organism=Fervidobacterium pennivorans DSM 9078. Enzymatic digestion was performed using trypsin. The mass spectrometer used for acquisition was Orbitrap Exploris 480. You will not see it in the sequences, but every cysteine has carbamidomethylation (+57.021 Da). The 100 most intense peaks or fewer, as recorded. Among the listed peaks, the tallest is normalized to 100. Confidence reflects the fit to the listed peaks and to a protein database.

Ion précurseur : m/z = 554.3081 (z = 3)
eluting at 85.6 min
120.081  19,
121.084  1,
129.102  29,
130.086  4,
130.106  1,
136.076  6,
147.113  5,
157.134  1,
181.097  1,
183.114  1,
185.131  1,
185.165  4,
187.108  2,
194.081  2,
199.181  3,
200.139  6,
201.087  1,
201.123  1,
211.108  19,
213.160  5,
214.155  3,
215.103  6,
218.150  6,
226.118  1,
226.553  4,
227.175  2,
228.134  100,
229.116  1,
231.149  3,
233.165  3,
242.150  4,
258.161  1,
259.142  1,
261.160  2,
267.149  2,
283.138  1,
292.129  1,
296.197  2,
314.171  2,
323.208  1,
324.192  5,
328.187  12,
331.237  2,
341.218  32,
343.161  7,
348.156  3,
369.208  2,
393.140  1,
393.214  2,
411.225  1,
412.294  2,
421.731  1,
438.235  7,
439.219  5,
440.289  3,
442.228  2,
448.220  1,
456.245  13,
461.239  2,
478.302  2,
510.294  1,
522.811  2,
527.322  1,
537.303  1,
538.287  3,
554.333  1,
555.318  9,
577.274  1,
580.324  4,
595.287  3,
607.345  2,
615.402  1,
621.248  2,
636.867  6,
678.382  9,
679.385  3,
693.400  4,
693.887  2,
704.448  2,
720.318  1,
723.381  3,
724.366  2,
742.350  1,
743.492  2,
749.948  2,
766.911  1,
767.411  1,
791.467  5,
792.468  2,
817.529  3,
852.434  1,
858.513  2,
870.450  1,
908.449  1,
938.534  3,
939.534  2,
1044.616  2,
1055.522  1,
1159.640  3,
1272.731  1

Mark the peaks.
129.10 (y1-H2O), 120.08 (imm. F), 678.38 (y6), 200.14 (y2-H2O), 218.15 (y2), 791.47 (y7), 147.11 (y1), 130.09 (y1-NH3), 679.39 (y6 13C), 595.29 (b5), 938.53 (y8), 723.38 (b6), 478.30 (y4), 792.47 (y7 13C), 331.24 (y3), 607.35 (y5), 939.53 (y8 13C), 130.11 (y1-H2O 13C), 767.41 (y13++ 13C), 121.08 (imm. F 13C), 766.91 (y13++), 870.45 (b7), 201.12 (y2-NH3), 577.27 (b5-H2O), 259.14 (b2-NH3), 258.16 (b2-H2O), 852.43 (b7-H2O)

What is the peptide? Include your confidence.
#1 KFFGDKFIAEFLAK (confident, 99%)

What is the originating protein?
Short-chain dehydrogenase (Ferpe_0626, H9UB62), residues 241 to 254.